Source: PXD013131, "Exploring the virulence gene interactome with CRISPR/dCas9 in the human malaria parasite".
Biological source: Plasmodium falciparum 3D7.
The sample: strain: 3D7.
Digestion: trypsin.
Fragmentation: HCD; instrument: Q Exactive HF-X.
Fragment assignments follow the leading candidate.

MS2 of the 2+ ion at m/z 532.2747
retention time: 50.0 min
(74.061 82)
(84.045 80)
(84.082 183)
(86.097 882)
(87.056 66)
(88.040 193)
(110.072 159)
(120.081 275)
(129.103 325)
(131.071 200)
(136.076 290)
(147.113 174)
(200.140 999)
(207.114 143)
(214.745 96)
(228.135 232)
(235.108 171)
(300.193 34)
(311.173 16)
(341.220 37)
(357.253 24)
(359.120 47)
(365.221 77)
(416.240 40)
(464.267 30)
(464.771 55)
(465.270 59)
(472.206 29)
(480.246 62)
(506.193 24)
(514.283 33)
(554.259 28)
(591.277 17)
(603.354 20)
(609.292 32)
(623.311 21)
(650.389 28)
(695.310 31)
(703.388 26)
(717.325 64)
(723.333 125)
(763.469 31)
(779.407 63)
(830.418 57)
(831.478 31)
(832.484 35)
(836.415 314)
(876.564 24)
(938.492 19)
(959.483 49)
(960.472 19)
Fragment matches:
84.045,imm. E-H2O
84.082,imm. K-NH3
86.097,imm. L/I
87.056,a1
88.040,imm. D
120.081,imm. F
129.103,y1-H2O
147.113,y1
200.140,a2
228.135,b2
341.220,b3
359.120,int NED
365.221,y3
472.206,int LNED
480.246,y4
506.193,int NEDF
591.277,y5-H2O
609.292,y5
723.333,y6
836.415,y7
Peptide call: NILNEDFAK
Posterior probability: 99%
Modified residues: none | Formula: C47H74N12O16 | Monoisotopic mass: 1062.5346 Da | Error: +0.3 ppm | Bonds covered: 6 of 8 | Source protein: asparagine--tRNA ligase (PF3D7_0211800, O96198) | Position in protein: 446-454 | Organism: Plasmodium falciparum | Residues the ladder does not order: N1-I2, F7-A8